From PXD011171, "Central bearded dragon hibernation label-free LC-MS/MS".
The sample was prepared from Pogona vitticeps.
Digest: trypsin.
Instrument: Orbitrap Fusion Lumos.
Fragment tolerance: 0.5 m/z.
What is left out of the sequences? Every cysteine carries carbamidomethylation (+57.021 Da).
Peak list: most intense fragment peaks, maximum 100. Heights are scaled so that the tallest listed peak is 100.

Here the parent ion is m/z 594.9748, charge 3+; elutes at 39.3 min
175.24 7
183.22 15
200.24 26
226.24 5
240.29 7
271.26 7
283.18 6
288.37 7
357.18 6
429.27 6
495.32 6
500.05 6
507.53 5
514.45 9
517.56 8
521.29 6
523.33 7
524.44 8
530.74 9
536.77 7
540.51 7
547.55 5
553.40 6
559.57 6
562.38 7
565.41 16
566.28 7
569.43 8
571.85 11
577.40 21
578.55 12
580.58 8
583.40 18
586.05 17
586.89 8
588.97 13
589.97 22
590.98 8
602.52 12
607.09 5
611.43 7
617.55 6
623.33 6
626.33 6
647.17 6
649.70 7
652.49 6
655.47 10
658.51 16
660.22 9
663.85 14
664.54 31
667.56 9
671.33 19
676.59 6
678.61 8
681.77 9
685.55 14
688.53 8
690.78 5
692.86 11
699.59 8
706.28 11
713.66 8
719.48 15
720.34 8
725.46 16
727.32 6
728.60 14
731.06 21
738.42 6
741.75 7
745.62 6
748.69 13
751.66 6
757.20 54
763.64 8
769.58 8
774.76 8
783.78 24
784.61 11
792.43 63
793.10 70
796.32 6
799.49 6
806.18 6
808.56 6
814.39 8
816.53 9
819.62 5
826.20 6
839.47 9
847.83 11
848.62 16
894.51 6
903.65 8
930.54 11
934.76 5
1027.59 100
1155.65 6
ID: AQAGEGNKPNSAQLELR
Match probability: 0.99
Chemical formula: C73H123N25O27
Monoisotopic mass: 1781.9020 Da
Precursor error: +0.3 ppm
Intensity explained: 30%
Bonds covered: 11 of 16
From protein: Pyridoxal kinase (PDXK, A0ABM5FY06)
Location: 278-294
Fragment matches:
175.24	y1
288.37	y2
658.51	y5
816.53	y7
930.54	y8
1027.59	y9
1155.65	y10
663.85	y12++
728.60	y13++
757.20	y14++
792.43	y15++
200.24	b2
748.69	b15++
183.22	b2-NH3
514.45	y9++ or b6